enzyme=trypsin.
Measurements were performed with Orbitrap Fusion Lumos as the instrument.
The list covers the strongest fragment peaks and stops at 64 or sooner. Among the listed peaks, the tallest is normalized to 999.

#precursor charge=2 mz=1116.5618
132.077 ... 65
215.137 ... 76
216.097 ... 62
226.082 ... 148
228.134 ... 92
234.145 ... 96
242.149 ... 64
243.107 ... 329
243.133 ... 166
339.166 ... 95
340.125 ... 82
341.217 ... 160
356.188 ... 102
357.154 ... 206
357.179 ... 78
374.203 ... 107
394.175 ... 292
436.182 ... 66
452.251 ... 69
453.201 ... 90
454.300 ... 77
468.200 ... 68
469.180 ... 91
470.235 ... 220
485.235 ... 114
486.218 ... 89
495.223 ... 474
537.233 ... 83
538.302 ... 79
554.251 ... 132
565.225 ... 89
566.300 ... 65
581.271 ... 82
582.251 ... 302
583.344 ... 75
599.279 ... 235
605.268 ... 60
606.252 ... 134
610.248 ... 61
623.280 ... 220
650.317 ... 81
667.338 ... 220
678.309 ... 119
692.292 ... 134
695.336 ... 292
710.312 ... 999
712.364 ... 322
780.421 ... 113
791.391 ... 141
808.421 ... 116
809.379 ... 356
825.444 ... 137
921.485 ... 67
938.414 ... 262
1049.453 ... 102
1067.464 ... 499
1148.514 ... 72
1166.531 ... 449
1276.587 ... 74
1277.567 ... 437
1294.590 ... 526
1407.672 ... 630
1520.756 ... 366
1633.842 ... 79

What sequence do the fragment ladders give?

Precursor m/z 1116.5618, charge 2+, neutral mass 2231.109 Da.

y ions in order from the C-terminus, measured from water plus a proton (19.018):
y2 234.145: +215.127 = tentatively K + S, order unknown
y3 394.175: +160.030 = C(+57.02)
y4 495.223: +101.048 = T
y5 623.280: +128.057 = Q
y6 710.312: +87.032 = S
y7 809.379: +99.067 = V
y8 938.414: +129.035 = E
y9 1067.464: +129.050 = E
y10 1166.531: +99.067 = V
y11 1294.590: +128.059 = Q
y12 1407.672: +113.082 = L/I
y13 1520.756: +113.084 = L/I
y14 1633.842: +113.086 = L/I
Step from the final y ion to the whole peptide (MH+): 598.27 = an unresolved gap

b ladder, starting at 1.007 for a proton, read from the N-terminus:
b2 243.133: +242.126 = tentatively E + L/I, or K + N, order unknown
b3 357.179: +114.046 = N
b4 485.235: +128.056 = Q
b5 599.279: +114.044 = N
b6 712.364: +113.085 = L/I
b7 825.444: +113.080 = L/I

That gives [gap 242.126]NQNLLLQVEEVSQTC(+57.02)[gap 215.127]; these steps do not settle the rest. L stands for leucine or isoleucine, which have the same mass.

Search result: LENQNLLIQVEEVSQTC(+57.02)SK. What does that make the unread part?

242.126: LE, 242.127 by calculation
215.127: SK, 215.127 by calculation
Its calculated mass is 2231.110 Da, and the precursor gives 2231.109.

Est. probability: 99%
Assignments: 234.15 is y2, 394.18 is y3, 495.22 is y4, 623.28 is y5, 710.31 is y6, 809.38 is y7, 938.41 is y8, 1067.46 is y9, 1166.53 is y10, 1294.59 is y11, 1407.67 is y12, 1520.76 is y13, 1633.84 is y14, 243.13 is b2, 357.18 is b3, 485.24 is b4, 599.28 is b5, 712.36 is b6, 825.44 is b7, 605.27 is y5-H2O, 606.25 is y5-NH3, 1049.45 is y9-H2O, 1148.51 is y10-H2O, 1276.59 is y11-H2O, 1277.57 is y11-NH3, 339.17 is b3-H2O, 581.27 is b5-H2O, 582.25 is b5-NH3, 695.34 is b6-NH3, 808.42 is b7-NH3, 215.14 is a2, 216.10 is int(SQ), 228.13 is int(NL), 242.15 is int(IQ), 243.11 is int(NQ), 341.22 is int(NLL), 454.30 is int(NLLI), 470.24 is int(NQNL), 486.22 is int(QVEE)